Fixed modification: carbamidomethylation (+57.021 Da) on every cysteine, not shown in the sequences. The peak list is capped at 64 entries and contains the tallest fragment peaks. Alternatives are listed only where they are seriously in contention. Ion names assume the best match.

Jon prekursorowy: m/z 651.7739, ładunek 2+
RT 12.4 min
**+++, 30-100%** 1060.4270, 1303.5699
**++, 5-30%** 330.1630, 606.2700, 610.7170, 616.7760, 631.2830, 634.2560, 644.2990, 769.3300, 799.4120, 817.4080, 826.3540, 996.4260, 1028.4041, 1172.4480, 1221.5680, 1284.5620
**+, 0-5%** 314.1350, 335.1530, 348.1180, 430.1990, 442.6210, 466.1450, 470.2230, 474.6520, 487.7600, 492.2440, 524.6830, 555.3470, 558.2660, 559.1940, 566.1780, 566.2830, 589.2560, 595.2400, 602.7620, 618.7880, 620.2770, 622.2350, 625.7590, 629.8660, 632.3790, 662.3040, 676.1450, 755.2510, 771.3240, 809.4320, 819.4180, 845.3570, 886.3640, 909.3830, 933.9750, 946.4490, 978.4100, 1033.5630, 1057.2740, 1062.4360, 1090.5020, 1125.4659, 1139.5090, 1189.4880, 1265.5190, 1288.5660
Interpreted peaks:
- y2 +CR, 335.1530
- y5 +DVG, 606.2700
- y6 +Y, 769.3300
- y7 +G, 826.3540
- y9 +SM[+15.9949], 1060.4270
- y10 +E, 1189.4880
- y10(2+), 595.2400
- b3 +LES, 330.1630
- y9-CH4SO, 996.4260
- y10-CH4SO, 1125.4659
- y10-NH3, 1172.4480
Assignment: LESM[+15.9949]GYDVGCR, 99%
PTMs: oxidation on M4 | Monoisotopic mass: 1301.5380 Da | Error: -3.7 ppm | Backbone bonds with an ion: 7 of 10 | Observed mass: 1301.533 Da

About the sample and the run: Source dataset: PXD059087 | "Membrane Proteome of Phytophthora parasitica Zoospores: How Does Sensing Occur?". The sample derives from Phytophthora nicotianae. Experimental condition: material: zoospore flagella membrane fraction; time: zoospore stage; medium: V8 liquid medium, then 2% water agar for 7 days, zoospores released in water; extract: membrane-enriched (Mem-PER), SDS-PAGE gel band in-gel tryptic digest. Digestion protease: trypsin. These spectra were measured on timsTOF Pro.